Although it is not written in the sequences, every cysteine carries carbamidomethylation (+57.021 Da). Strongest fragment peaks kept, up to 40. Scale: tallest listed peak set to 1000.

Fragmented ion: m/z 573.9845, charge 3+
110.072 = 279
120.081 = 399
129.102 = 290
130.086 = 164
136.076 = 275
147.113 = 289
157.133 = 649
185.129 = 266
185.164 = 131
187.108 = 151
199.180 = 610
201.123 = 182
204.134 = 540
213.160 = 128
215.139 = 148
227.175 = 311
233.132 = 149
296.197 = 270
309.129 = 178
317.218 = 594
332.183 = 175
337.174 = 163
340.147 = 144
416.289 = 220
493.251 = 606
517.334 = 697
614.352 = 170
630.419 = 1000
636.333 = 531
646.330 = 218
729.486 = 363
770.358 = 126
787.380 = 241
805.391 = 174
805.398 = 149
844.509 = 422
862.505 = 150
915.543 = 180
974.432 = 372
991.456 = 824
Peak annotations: 147.113 [y1]; 204.134 [y2]; 317.218 [y3]; 416.289 [y4]; 517.334 [y5]; 630.419 [y6]; 729.486 [y7]; 844.509 [y8]; 915.543 [y9]; 614.352 [y12²⁺]; 185.129 [b2]; 493.251 [b5]; 805.398 [b8]; 991.456 [b10]; 129.102 [y1-H2O]; 130.086 [y1-NH3]; 187.108 [y2-NH3]; 337.174 [b7-H2O²⁺]; 787.380 [b8-H2O]; 974.432 [b10-NH3]; 157.133 [a2]; 185.164 [int. VL-CO]; 201.123 [int. TV]; 213.160 [int. VL]; 215.139 [int. LT]; 309.129 [int. GHN]; 110.072 [H immonium]
Possible peptides:
#1 ALGHNPTNADVLTVLGK (confidence 99%)
Elemental formula: C75H126N22O24 | Precursor error: +0.1 ppm | Bonds covered: 11 of 16 | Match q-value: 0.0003 | From protein: Cardiac myosin light chain-1 (cmlc1, A0A8N7UZM3) | Precursor neutral mass: 1718.932 Da | Residues whose order the peaks leave open: A1-L2, G3-N5, P6-N8

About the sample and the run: Species of origin: Danio rerio. The sample: material: larval heads. Protease for the digest: trypsin. For these measurements the instrument was Q Exactive. Where isotope peaks gave a fragment's charge, it was converted to its singly charged m/z.